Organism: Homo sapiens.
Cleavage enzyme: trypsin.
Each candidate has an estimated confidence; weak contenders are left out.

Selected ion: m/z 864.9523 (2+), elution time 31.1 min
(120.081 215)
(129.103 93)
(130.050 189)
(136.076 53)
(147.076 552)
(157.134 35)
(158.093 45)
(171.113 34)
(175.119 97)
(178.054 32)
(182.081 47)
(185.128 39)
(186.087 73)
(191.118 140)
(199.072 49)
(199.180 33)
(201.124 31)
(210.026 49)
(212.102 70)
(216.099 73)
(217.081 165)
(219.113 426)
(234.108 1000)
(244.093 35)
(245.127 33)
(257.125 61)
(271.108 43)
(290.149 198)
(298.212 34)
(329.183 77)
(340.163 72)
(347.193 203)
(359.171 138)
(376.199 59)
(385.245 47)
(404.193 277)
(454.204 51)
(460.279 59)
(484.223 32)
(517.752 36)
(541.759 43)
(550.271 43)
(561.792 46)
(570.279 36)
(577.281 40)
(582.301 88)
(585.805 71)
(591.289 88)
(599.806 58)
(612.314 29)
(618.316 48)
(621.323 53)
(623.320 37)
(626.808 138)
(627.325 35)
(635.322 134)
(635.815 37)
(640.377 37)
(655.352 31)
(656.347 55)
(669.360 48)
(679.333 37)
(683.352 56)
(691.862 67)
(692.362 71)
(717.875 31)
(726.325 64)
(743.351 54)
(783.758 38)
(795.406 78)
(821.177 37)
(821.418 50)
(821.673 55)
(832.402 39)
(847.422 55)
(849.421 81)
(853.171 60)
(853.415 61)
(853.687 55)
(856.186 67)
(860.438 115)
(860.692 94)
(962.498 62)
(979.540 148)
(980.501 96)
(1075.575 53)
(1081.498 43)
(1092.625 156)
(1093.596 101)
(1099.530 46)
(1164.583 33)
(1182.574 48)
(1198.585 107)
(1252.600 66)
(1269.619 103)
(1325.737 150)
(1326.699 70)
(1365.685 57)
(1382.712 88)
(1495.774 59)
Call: FAANPNQNKNVALLSQ
Estimated confidence: 99%
Molecular formula: C75H121N23O24
Error: -3.1 ppm
Explained intensity: 66%
Backbone bonds with an ion: 10 of 15
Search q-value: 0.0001
Protein match: ELAV-like protein 1 (ELAVL1, Q15717)
Protein positions: 183-198
Measured neutral mass: 1727.890 Da
Specificity: one end was not made by the enzyme
Stretches of unproven order: F1-A2, P5-Q7, N8-N10
Assigned peaks: 234.108 -> y(2)+; 147.076 -> y(1)+; 219.113 -> b(2)+; 404.193 -> b(4)+; 120.081 -> imm F; 347.193 -> y(3)+; 290.149 -> b(3)+; 130.050 -> y(1)-NH3+; 217.081 -> y(2)-NH3+; 1325.737 -> y(12)+; 191.118 -> a(2)+; 626.808 -> b(12)-NH3++; 635.322 -> b(12)++; 1198.585 -> b(11)+; 1269.619 -> b(12)+; 591.289 -> b(11)-NH3++; 582.301 -> internal PNQNK; 1382.712 -> b(13)+; 329.183 -> y(3)-H2O+; 186.087 -> internal AN; 216.099 -> y(2)-H2O+; 340.163 -> internal PNQ; 692.362 -> b(13)++ isotope; 212.102 -> internal NP; 691.862 -> b(13)++; 1252.600 -> b(12)-NH3+; 726.325 -> b(7)-NH3+; 257.125 -> internal AAN; 1495.774 -> b(14)+; 376.199 -> a(4)+; 460.279 -> y(4)+; 599.806 -> b(11)++; 1365.685 -> b(13)-NH3+; 683.352 -> b(13)-NH3++; 743.351 -> b(7)+; 454.204 -> internal NPNQ; 385.245 -> internal ALLS; 1099.530 -> b(10)+; 158.093 -> internal AN-CO; 550.271 -> b(10)++; 541.759 -> b(10)-NH3++; 1081.498 -> b(10)-H2O+; 185.128 -> internal AL; 157.134 -> internal AL-CO; 298.212 -> internal ALL; 171.113 -> internal VA; 484.223 -> b(5)-NH3+; 201.124 -> internal LS